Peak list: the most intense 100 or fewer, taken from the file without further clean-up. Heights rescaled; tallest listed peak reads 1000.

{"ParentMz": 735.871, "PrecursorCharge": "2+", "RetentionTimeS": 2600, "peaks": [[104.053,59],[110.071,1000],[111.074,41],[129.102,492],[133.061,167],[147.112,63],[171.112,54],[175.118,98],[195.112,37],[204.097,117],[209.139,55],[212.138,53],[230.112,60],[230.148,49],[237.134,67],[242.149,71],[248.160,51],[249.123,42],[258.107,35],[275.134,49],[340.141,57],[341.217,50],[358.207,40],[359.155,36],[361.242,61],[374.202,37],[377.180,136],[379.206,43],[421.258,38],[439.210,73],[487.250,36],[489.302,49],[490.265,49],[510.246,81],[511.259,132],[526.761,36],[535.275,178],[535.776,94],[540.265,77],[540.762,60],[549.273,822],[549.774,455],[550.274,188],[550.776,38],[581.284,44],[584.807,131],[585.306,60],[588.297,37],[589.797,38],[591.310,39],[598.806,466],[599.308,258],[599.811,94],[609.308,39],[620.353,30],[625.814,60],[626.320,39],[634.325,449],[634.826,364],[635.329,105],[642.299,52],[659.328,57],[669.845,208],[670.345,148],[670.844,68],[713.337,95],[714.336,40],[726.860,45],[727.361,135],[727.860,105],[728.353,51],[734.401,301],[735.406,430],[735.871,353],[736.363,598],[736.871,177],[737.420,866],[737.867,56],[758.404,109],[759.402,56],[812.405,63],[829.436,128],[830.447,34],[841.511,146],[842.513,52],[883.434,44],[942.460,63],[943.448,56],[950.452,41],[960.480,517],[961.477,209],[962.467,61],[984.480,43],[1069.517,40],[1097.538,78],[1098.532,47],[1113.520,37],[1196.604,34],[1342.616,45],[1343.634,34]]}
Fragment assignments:
- 133.061: y1
- 204.097: y2
- 275.134: y3
- 374.202: y4
- 511.259: y5
- 642.299: y6
- 713.337: y7
- 812.405: y8
- 883.434: y9
- 984.480: y10
- 1113.520: y11
- 230.148: b2
- 358.207: b3
- 487.250: b4
- 588.297: b5
- 659.328: b6
- 758.404: b7
- 829.436: b8
- 960.480: b9
- 1097.538: b10
- 549.273: b10++
- 1196.604: b11
- 598.806: b11++
- 634.325: b12++
- 669.845: b13++
- 258.107: y3-NH3
- 212.138: b2-H2O
- 942.460: b9-H2O
- 943.448: b9-NH3
- 540.265: b10-H2O++
- 589.797: b11-H2O++
- 625.814: b12-NH3++
- 726.860: precursor-H2O++
- 727.361: precursor-NH3++
- 735.871: precursor++
- 171.112: internal AV
- 209.139: internal HV-CO
- 230.112: internal TQ
- 237.134: internal HV
- 242.149: internal AVA
- 340.141: internal AMH
- 359.155: internal TQE
- 379.206: internal HVAA
- 439.210: internal VAMH
- 104.053: imm(M)
- 110.071: imm(H)
- 111.074: imm(H) isotope
- 540.762: b10-H2O++ isotope
- 549.774: b10++ isotope
- 550.274: b10++ 2nd isotope
- 550.776: b10++ 3rd isotope
- 599.308: b11++ isotope
- 599.811: b11++ 2nd isotope
- 626.320: b12-NH3++ isotope
- 634.826: b12++ isotope
- 635.329: b12++ 2nd isotope
- 670.345: b13++ isotope
- 670.844: b13++ 2nd isotope
- 714.336: y7 isotope
- 727.860: precursor-NH3++ isotope
- 759.402: b7 isotope
- 830.447: b8 isotope
- 961.477: b9 isotope
- 1098.532: b10 isotope
Candidate: KTQETAVAMHVAAN (99%)
Mods: none
Formula: C61H103N19O21S
Organism: Homo sapiens
Neutral mass: 1469.727 Da
Order not shown by the fragments: K1-T2

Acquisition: The biological material was derived from Homo sapiens. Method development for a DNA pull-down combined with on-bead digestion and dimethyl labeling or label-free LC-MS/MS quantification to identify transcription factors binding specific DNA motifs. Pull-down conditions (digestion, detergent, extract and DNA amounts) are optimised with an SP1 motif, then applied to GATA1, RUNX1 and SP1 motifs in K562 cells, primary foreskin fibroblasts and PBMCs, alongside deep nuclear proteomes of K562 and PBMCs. Sample details: strain: K562; treatment: none (nuclear proteome); extract: nuclear extract, FASP digest; method: label-free, SAX fractionation; fraction: SAX pH 11. How were the ions fragmented? By HCD.